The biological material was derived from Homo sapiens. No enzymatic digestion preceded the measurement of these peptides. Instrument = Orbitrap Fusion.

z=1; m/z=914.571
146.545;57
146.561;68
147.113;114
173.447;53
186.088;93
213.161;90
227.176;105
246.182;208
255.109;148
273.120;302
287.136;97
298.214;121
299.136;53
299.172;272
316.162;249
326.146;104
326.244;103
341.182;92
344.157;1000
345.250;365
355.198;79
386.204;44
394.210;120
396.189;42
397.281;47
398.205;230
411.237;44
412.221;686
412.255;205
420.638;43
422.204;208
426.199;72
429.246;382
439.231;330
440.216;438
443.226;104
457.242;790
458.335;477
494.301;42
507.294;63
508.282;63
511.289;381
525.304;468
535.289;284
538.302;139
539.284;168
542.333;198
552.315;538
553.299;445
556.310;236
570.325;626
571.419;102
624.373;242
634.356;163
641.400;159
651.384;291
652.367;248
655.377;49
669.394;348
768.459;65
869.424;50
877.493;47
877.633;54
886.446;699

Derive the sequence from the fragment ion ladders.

The precursor at m/z 914.571 with charge 1+ has a neutral mass of 913.564 Da.

Starting from water plus a proton (19.018), the y series reads from the C-terminus:
y1 147.113: +128.095 = K
y2 246.182: +99.069 = V
y3 345.250: +99.068 = V
y4 458.335: +113.085 = L/I
y5 571.419: +113.084 = L/I
Last y ion to whole peptide (MH+): 343.15 = residues not identified by this step

b ladder, starting at 1.007 for a proton, read from the N-terminus:
b? 273.120: +272.113 = residues not identified by this step
b? 344.157: +71.037 = A
b? 457.242: +113.085 = L/I
b? 570.325: +113.083 = L/I
b? 669.394: +99.069 = V
b? 768.459: +99.065 = V
From the end of the b ladder to the whole peptide (MH+, less water): 128.10 = K

Combined: [272.113 Da]ALLVVK. These steps give only the mass of each gap. Mass does not tell L from I, so L stands for either.

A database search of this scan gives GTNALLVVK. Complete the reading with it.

The gap of 272.113 is GTN, calculated 272.112.
Peptide mass: 913.560 Da (calculated).

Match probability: 0.99
Ion assignments: 344.157 [b4]; 457.242 [b5]; 570.325 [b6]; 552.315 [b6-H2O]; 458.335 [y4]; 553.299 [b6-NH3]; 440.216 [b5-NH3]; 429.246 [a5]; 345.250 [y3]; 669.394 [b7]; 439.231 [b5-H2O]; 273.120 [b3]; 651.384 [b7-H2O]; 299.172 [internal NAL]; 316.162 [a4]; 652.367 [b7-NH3]; 246.182 [y2]; 412.255 [internal NALL]; 542.333 [a6]; 641.400 [a7]; 298.214 [internal ALL]; 147.113 [y1]; 227.176 [internal LL]; 326.146 [b4-H2O]; 326.244 [internal LLV]; 571.419 [y5]; 287.136 [internal TNA]; 186.088 [internal NA]; 213.161 [internal LV]; 768.459 [b8]; 397.281 [internal ALLV]